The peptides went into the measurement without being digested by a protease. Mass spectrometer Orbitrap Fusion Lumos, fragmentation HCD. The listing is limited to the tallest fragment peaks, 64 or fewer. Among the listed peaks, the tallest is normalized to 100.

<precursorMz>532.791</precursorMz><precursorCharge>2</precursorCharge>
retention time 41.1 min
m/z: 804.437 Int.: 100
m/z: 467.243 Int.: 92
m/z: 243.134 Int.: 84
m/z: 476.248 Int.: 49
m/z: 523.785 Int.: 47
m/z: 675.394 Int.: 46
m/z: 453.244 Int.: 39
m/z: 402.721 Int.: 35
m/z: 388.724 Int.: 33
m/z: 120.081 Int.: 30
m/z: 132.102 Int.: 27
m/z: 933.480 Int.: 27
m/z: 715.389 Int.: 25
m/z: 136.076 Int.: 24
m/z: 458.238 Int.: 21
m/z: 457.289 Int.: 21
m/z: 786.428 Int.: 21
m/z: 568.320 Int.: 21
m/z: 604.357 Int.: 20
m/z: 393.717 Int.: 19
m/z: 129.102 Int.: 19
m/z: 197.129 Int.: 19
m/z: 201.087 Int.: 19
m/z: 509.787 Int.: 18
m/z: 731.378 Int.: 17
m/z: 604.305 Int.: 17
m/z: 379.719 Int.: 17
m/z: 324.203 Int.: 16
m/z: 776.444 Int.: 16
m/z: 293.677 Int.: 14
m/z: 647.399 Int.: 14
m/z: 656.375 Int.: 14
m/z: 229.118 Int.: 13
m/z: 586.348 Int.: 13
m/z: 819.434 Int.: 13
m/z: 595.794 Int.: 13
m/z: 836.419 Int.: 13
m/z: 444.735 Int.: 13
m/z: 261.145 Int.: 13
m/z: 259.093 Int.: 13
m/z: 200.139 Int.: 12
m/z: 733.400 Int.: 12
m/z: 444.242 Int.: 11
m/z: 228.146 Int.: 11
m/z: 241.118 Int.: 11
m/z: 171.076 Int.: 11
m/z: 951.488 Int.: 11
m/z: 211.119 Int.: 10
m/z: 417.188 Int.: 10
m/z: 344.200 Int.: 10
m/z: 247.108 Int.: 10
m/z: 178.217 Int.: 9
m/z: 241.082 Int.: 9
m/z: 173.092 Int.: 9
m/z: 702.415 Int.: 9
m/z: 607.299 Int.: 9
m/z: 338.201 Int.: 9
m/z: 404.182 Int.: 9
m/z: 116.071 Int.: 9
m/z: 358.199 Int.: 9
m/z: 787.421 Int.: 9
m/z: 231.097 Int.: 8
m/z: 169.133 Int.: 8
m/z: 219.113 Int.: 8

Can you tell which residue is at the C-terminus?
Leucine or isoleucine, i.e. L/I.

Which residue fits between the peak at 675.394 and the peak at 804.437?
A difference of 129.043 is observed; it matches glutamate (E), residue mass 129.043.

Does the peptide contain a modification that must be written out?
None to report.

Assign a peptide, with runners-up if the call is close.
ARTKFAEEL (confidence 0.99)

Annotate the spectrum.
y1 (132.102); y2 (261.145); b2 (228.146); b4 (457.289); b5 (604.357); b6 (675.394); b6^2+ (338.201); b7 (804.437); b7^2+ (402.721); b8 (933.480); b8^2+ (467.243); y2-H2O (243.134); b2-NH3 (211.119); b5-H2O (586.348); b5-H2O^2+ (293.677); b7-H2O (786.428); b7-H2O^2+ (393.717); b8-H2O^2+ (458.238); a6 (647.399); a7 (776.444); precursor-H2O^2+ (523.785); internal AE-CO (173.092); internal AE (201.087); internal FA (219.113); internal EE-CO (231.097); internal EE-H2O (241.082); internal EE (259.093); internal KFAE (476.248); F immonium (120.081)